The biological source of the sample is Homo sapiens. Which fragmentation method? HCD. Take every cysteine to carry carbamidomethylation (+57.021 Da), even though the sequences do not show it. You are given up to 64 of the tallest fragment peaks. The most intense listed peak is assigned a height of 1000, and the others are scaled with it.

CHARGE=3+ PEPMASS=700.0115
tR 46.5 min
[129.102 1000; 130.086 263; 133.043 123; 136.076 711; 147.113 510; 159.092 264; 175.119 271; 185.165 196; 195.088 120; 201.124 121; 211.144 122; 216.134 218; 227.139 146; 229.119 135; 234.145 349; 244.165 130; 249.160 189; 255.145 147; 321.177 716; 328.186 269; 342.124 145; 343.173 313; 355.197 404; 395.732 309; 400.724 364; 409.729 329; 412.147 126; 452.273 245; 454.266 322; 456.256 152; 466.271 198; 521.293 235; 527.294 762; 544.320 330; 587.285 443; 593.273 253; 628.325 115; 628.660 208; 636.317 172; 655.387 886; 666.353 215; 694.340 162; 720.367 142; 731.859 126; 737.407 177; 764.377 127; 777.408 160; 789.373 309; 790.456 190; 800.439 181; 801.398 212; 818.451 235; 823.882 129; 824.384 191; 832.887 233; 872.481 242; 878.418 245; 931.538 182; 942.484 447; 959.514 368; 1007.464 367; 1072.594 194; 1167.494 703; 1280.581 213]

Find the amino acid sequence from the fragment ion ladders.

The precursor appears at m/z 700.0115 with charge 3+; its neutral mass is 2097.013 Da.

y ions read from the C-terminal end; the starting point is water plus a proton (19.018):
y1 147.113: +128.095 = K
y2 234.145: +87.032 = S
y3 321.177: +87.032 = S
y5 521.293: +200.116 = perhaps L/I + S, or T + V (order unknown)
y6 636.317: +115.024 = D
y7 764.377: +128.060 = Q
y8 878.418: +114.041 = N
y9 1007.464: +129.046 = E
y10 1167.494: +160.030 = C(+57.02)
y11 1280.581: +113.087 = L/I
Between the last y ion and the whole peptide (MH+): 817.44 = a gap, not read here

b fragments, read from the N-terminus, starting with one proton (1.007):
b(n) 343.173: +342.166 = perhaps R + W (order unknown)
b(n) 456.256: +113.083 = L/I
b(n) 527.294: +71.038 = A
b(n) 655.387: +128.093 = K
b(n) 818.451: +163.064 = Y
b(n) 931.538: +113.087 = L/I

Result: [342.166]LAKYLCENQD[200.116]SSK, incomplete where a mass is shown. Mass does not tell L from I, so L stands for either.

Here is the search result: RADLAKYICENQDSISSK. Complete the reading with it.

The gap of 342.166 is RAD, calculated 342.165.
The gap of 200.116 is SI, calculated 200.116.
The peptide's calculated mass is 2097.016 Da.

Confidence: confident, 99%
Identified fragments: y1-H2O (129.102), y1-NH3 (130.086), immonium C(cam) (133.043), immonium Y (136.076), y1 (147.113), int SI (201.124), y2-H2O (216.134), int DL (229.119), y2 (234.145), b5-H2O++ (255.145), y3 (321.177), b3 (343.173), b7-H2O++ (400.724), b7++ (409.729), b4 (456.256), b8++ (466.271), y5 (521.293), b5 (527.294), y6 (636.317), b6 (655.387), precursor-NH3+++ (694.340), b12++ (731.859), y7 (764.377), b13++ (789.373), a7 (790.456), b7-H2O (800.439), b7 (818.451), b14-H2O++ (823.882), b14-H2O++ 13C (824.384), b14++ (832.887), y8 (878.418), b8 (931.538), y9 (1007.464), y10 (1167.494), y11 (1280.581)